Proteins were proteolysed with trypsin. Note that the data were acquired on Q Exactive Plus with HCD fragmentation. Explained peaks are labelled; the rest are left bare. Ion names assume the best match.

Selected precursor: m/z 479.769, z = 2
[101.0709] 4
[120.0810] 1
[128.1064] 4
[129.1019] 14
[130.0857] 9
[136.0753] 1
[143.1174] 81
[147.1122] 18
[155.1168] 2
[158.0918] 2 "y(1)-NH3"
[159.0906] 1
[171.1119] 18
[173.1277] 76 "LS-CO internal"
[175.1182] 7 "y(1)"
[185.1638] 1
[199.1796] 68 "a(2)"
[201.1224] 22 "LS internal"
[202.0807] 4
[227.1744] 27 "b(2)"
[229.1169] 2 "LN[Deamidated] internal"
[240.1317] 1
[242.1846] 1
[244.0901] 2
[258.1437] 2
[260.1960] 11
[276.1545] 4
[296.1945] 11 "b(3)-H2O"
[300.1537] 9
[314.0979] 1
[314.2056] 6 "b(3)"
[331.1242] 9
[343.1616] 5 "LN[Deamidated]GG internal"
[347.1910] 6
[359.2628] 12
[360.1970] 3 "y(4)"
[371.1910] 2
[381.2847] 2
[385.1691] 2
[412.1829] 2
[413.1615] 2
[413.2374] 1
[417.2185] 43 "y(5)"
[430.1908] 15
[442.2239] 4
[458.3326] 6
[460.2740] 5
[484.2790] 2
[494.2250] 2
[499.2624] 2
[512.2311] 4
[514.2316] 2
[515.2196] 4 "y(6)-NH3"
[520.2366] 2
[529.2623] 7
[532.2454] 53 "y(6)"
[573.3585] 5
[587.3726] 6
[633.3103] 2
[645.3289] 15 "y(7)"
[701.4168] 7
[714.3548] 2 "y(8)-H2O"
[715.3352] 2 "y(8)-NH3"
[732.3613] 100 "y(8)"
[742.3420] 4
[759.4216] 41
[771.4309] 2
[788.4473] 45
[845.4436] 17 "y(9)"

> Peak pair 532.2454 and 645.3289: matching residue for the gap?
The distance between the peaks is 113.0835, which fits the residue mass of leucine or isoleucine (L/I), 113.0841.

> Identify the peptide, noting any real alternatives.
{"ILSLN[Deamidated]GGGAR": 0.99}

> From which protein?
cGAMP-activated phospholipase (capV, Q9KVG8), residues 16 to 25.

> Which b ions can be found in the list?
b2 and b3.